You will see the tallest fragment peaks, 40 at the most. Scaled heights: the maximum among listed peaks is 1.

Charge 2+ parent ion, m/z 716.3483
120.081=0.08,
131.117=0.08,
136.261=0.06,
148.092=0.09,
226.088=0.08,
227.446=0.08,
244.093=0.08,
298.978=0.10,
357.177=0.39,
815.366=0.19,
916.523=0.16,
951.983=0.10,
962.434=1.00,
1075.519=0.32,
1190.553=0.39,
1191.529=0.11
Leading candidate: LQDIFTFDNYR
Assignment confidence: fairly high
Could also be: none in contention
Elemental formula: C66H94N16O20
Precursor error: -0.7 ppm
Matched intensity: 74%
Bond coverage: 4 of 10
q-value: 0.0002
Source protein: protein-histidine N-methyltransferase (LOC113494515, A0A7E5VKG3)
Location: 242-252
Measured neutral mass: 1430.682 Da
Annotated peaks: 815.366 -> y6, 962.434 -> y7, 1075.519 -> y8, 1190.553 -> y9, 357.177 -> b3, 244.093 -> internal QD, 120.081 -> immonium F

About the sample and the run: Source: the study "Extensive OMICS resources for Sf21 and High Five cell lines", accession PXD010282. Organisms in this study: Spodoptera frugiperda and Trichoplusia ni. Sample conditions: strain: High Five; material: cells; extract: tryptic peptides, high pH reversed-phase prefractionated; method: MaxQuant Andromeda peak list, HCD FTMS. Protein cleavage by trypsin. The software merged each recognised isotope cluster into one peak at charge 1.